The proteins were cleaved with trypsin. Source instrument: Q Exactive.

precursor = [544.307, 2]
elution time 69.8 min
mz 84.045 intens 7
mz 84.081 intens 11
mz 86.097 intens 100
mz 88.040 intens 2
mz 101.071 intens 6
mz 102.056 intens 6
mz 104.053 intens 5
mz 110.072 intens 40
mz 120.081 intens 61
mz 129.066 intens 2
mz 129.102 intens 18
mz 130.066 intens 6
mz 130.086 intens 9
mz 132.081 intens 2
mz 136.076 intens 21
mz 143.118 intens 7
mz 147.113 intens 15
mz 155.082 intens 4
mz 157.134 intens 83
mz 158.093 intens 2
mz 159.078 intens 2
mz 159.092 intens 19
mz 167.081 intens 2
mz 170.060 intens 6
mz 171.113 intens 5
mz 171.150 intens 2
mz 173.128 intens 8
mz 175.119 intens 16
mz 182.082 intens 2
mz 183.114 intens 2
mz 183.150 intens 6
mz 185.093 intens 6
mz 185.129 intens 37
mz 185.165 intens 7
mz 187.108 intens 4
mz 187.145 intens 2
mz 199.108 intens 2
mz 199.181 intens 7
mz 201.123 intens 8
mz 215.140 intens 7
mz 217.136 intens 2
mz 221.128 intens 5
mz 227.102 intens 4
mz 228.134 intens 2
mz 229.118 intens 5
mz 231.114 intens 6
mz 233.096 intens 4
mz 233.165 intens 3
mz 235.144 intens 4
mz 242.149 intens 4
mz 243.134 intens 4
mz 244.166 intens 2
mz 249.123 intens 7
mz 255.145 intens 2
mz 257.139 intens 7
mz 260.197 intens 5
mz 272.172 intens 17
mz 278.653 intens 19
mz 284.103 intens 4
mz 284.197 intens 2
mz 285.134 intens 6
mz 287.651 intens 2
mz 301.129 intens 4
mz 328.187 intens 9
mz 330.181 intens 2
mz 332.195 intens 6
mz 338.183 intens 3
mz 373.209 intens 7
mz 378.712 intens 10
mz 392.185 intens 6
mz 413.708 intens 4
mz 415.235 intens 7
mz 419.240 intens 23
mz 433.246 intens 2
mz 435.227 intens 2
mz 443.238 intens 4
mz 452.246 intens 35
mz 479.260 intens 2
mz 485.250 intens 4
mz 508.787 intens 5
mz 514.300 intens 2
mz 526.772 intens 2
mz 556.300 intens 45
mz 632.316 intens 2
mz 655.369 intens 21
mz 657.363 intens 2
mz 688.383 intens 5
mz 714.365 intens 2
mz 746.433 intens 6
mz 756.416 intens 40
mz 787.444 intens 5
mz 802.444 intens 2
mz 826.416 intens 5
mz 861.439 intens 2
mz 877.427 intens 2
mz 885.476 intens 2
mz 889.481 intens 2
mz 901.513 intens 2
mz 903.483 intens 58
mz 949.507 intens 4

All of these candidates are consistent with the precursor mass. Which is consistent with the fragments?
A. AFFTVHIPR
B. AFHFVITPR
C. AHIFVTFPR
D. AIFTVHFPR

AIFTVHFPR (D).

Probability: 99%
Fragment matches: 86.097 = immonium L/I; 157.134 = a_2; 120.081 = immonium F; 903.483 = y_7; 556.300 = y_4; 110.072 = immonium H; 756.416 = y_6; 185.129 = b_2; 452.246 = y_7²⁺; 419.240 = y_3; 655.369 = y_5; 278.653 = y_4²⁺; 272.172 = y_2; 175.119 = y_1; 378.712 = y_6²⁺; 328.187 = y_5²⁺; 173.128 = TV-CO internal; 201.123 = TV internal; 257.139 = HF-CO internal; 415.235 = b_4-H2O; 249.123 = FT internal; 231.114 = FT-H2O internal; 332.195 = b_3; 285.134 = HF internal; 221.128 = FT-CO internal; 508.787 = y_8²⁺; 443.238 = y_7-H2O²⁺; 485.250 = FTVH internal; 338.183 = TVH internal; 255.145 = y_2-NH3; 433.246 = b_4; 514.300 = b_5-H2O; 158.093 = y_1-NH3; 183.114 = TV-H2O internal; 885.476 = y_7-H2O